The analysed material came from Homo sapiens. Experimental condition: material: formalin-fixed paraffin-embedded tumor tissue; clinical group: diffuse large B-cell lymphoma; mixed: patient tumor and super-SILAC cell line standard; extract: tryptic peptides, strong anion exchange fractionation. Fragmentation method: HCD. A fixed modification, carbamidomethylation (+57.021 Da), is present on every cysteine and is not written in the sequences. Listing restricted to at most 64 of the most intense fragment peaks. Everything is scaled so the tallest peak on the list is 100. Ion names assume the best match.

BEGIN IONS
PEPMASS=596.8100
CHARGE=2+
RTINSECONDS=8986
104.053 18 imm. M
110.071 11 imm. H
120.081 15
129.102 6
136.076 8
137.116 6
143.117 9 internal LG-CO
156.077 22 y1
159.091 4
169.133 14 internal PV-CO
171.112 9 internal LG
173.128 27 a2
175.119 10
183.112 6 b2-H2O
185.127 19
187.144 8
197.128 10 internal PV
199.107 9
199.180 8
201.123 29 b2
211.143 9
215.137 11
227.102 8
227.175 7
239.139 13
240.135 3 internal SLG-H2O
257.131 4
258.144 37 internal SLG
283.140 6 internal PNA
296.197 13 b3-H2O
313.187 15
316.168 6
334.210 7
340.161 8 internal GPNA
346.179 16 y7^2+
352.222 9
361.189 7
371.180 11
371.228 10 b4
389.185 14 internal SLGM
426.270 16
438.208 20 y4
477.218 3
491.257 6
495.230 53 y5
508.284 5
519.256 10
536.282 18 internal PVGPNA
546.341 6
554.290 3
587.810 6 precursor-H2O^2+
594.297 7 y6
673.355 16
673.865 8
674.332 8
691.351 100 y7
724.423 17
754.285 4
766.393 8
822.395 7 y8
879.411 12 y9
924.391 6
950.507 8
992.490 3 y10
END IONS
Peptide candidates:
#1 ISLGMPVGPNAH | 99%
Chemical formula: C52H85N15O15S
Precursor mass error: -1.3 ppm
Backbone bonds with an ion: 8 of 11
Measured neutral mass: 1191.605 Da